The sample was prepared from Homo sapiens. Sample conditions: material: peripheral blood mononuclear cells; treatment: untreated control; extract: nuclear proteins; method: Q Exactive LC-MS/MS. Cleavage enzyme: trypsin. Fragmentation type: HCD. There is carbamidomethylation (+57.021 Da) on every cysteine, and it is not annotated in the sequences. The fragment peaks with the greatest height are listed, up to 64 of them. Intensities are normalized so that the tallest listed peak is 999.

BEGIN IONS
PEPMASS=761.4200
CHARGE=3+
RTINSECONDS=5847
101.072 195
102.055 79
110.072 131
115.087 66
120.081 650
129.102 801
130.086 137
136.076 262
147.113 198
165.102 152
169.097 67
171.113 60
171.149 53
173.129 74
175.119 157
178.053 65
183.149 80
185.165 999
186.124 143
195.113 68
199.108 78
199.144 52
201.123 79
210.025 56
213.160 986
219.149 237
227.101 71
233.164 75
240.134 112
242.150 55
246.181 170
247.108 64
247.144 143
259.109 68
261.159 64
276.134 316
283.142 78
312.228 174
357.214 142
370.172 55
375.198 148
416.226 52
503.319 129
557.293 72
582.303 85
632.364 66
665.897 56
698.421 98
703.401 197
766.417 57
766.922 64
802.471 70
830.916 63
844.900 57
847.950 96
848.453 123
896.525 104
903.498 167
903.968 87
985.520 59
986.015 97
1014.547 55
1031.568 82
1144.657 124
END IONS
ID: IVVFQYSDGKLQTVAEKEVK via the M+1 peak (prob. 90%)
Molecular formula: C104H169N25O32; Calculated mass: 2280.2365 Da; Share of listed intensity explained: 74%; Cleavages seen: 12 of 19; Source protein: DNA damage-binding protein 1 (DDB1, Q16531); Protein's organism: Homo sapiens; Order not fixed by the main ion series: I1-V2, F4-Q5, S7-K10, Q12-T13, K17-E18
Peaks accounted for: 101.072 (imm(Q)) | 102.055 (imm(E)) | 120.081 (imm(F)) | 129.102 (y1-H2O) | 130.086 (y1-NH3) | 136.076 (imm(Y)) | 147.113 (y1) | 171.113 (int VA) | 171.149 (int VV-CO) | 173.129 (int TV-CO) | 185.165 (a2) | 186.124 (int GK) | 199.144 (int VV) | 201.123 (int TV) | 213.160 (b2) | 219.149 (int VF-CO) | 242.150 (int LQ) | 246.181 (y2) | 247.144 (int VF) | 276.134 (int FQ) | 312.228 (b3) | 357.214 (y3-H2O) | 503.319 (y4) | 632.364 (y5) | 703.401 (y6) | 766.417 (y14 2+) | 766.922 (y14 2+ iso1) | 802.471 (y7) | 847.950 (y15 2+) | 848.453 (y15 2+ iso1) | 985.520 (y17 2+) | 986.015 (y17 2+ iso1) | 1014.547 (y9-NH3) | 1031.568 (y9) | 1144.657 (y10)